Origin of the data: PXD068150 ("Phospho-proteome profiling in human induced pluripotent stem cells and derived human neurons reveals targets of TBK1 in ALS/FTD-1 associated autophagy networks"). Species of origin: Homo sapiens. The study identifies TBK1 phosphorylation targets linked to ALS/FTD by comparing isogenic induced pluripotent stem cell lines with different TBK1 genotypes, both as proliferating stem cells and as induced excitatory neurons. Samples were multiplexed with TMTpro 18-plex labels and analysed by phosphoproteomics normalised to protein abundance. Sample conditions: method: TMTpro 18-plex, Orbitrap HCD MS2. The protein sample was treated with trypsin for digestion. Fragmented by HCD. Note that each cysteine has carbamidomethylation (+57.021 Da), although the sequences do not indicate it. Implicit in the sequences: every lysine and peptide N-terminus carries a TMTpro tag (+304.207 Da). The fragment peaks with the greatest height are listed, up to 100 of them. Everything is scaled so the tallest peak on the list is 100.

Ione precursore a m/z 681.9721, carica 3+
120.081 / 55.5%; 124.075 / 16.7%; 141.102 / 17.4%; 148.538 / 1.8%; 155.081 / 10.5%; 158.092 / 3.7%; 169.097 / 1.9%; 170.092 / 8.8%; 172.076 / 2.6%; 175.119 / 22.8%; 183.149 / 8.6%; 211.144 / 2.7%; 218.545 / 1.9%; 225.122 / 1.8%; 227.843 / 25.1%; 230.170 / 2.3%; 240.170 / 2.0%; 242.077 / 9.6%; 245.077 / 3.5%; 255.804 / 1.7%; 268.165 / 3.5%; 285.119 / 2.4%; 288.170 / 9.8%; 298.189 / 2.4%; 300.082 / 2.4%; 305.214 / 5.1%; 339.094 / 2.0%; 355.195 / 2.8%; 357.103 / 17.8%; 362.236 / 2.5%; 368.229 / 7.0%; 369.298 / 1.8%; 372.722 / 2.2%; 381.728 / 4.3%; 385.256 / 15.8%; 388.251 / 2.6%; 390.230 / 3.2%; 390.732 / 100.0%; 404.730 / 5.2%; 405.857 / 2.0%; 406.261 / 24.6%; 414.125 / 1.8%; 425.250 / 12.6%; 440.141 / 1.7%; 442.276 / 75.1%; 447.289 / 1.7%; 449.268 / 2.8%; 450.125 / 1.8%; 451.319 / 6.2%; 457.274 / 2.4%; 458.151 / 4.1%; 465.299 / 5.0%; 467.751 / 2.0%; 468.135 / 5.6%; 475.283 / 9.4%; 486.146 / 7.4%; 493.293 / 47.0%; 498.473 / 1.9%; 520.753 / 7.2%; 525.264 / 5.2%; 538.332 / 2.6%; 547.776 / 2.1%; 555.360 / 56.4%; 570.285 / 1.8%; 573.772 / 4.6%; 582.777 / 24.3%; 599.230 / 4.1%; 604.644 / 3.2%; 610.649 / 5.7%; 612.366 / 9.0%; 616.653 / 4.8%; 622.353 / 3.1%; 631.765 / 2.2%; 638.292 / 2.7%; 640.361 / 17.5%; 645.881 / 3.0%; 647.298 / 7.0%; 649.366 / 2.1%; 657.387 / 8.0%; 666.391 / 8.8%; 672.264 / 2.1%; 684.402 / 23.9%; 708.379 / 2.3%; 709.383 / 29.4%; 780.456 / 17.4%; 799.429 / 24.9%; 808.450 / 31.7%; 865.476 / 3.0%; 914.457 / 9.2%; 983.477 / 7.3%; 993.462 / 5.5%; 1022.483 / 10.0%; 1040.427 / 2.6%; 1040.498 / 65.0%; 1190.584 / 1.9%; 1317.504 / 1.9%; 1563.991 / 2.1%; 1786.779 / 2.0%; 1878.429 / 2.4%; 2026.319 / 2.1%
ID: TSFS(+79.97)VGS(+79.97)DDELGPIR
Estimated confidence: 99%
Alternatives: none
Precursor error: +1.0 ppm | Intensity explained: 59% | Protein match: Rho GTPase-activating protein 35 (ARHGAP35, Q9NRY4) | Taxon: Homo sapiens | Precursor neutral mass: 2042.894 Da | Order not shown by the fragments: S4-S7, P13-I14
What each peak is: F immonium = 120.081; internal GP = 155.081; y1-NH3 = 158.092; y1 = 175.119; internal PI-CO = 183.149; internal PI = 211.144; internal DE = 245.077; internal LGP = 268.165; intact tag = 305.214; y3-NH3 = 368.229; y3 = 385.256; b1 = 406.261; y4-NH3 = 425.250; y4 = 442.276; a2 = 465.299; b2-H2O = 475.283; b2 = 493.293; y10-H3PO4++ = 520.753; y5-NH3 = 538.332; y5 = 555.360; y11-H3PO4++ = 570.285; a3 = 612.366; b3-H2O = 622.353; b3 = 640.361; y6-H2O = 666.391; y6 = 684.402; b4-H3PO4 = 709.383; y7 = 799.429; b5-H3PO4 = 808.450; b6-H3PO4 = 865.476; y8 = 914.457; y9-H3PO4 = 983.477; y10-H3PO4 = 1040.498